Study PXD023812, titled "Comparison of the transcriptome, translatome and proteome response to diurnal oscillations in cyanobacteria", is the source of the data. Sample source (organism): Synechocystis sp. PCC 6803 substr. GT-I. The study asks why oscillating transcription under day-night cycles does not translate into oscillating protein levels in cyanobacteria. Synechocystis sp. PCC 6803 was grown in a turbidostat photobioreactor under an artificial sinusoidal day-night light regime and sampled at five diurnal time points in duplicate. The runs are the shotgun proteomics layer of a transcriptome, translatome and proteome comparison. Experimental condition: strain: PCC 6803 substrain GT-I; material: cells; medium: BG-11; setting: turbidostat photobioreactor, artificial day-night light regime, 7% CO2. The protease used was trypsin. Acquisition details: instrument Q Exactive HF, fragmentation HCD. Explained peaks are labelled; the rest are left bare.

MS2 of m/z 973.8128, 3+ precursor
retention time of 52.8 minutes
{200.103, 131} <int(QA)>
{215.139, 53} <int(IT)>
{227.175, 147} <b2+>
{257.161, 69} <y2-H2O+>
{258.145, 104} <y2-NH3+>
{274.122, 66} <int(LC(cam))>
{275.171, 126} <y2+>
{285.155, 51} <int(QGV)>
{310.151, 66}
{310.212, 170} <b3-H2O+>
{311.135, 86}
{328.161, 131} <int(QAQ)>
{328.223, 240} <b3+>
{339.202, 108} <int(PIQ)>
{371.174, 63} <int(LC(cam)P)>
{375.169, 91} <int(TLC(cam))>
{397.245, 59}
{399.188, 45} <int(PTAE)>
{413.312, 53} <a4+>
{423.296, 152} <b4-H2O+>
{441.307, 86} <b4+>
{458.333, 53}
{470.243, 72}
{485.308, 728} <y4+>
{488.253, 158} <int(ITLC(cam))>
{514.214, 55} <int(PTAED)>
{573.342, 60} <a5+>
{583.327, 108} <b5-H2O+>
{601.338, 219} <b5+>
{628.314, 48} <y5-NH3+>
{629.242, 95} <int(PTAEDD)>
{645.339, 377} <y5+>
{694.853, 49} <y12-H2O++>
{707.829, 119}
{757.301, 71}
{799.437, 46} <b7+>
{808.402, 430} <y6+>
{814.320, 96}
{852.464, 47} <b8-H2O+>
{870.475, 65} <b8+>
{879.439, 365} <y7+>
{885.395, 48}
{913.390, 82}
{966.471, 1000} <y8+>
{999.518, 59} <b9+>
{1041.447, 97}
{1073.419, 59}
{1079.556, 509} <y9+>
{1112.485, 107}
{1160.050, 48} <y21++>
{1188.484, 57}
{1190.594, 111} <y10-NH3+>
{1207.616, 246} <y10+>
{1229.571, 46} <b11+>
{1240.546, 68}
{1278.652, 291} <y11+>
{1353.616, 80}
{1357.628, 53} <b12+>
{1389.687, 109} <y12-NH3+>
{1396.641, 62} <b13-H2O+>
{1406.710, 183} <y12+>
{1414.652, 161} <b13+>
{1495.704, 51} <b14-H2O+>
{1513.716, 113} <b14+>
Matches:
#1 IITLC(cam)PTAEDDQGVQAQLSAYC(cam)PIQK (0.99)
Modified residues: carbamidomethylation on C5 and carbamidomethylation on C22
Calculated monoisotopic mass: 2918.4154 Da
Error: +0.4 ppm
Intensity explained: 86%
Cleavages seen: 20 of 25
Protein: Putative OxPP cycle protein OpcA (opcA, P73720)
Residues: 171-196
Observed mass: 2918.417 Da
Residues the ladder does not order: P6-T7, P23-I24, Q25-K26